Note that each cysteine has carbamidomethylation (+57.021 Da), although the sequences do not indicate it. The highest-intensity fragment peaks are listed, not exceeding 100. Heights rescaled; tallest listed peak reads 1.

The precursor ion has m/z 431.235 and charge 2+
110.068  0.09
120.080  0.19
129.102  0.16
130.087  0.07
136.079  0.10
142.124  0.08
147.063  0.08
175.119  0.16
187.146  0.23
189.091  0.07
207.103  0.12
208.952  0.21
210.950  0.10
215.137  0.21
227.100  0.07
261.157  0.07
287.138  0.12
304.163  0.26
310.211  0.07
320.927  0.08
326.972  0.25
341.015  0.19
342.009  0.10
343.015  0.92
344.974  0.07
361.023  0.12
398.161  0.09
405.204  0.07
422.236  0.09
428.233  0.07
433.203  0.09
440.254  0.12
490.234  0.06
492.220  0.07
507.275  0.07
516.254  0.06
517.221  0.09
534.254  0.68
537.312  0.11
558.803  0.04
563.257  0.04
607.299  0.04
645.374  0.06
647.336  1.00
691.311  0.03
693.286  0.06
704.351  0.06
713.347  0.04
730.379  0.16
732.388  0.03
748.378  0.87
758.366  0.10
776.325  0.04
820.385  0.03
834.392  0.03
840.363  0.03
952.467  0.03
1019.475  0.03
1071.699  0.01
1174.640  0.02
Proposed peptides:
1) LTLTEER, 99%
Chemical formula: C36H64N10O14
Share of listed intensity explained: 47%
Precursor neutral mass: 860.455 Da
Order taken from the database: none
Fragment matches:
175.12: y1
187.15: a2
215.14: b2
287.14: y2-NH3
304.16: y2
310.21: b3-H2O
422.24: prec-H2O²⁺
433.20: y3
517.22: y4-NH3
534.25: y4
647.34: y5
730.38: y6-H2O
748.38: y6

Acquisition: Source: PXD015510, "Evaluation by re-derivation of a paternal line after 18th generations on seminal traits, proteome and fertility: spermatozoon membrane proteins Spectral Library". The sample material stems from Oryctolagus cuniculus cuniculus. Conditions of this sample: strain: paternal line R; material: spermatozoa. Protein digestion was performed with trypsin. Recorded on TripleTOF 5600.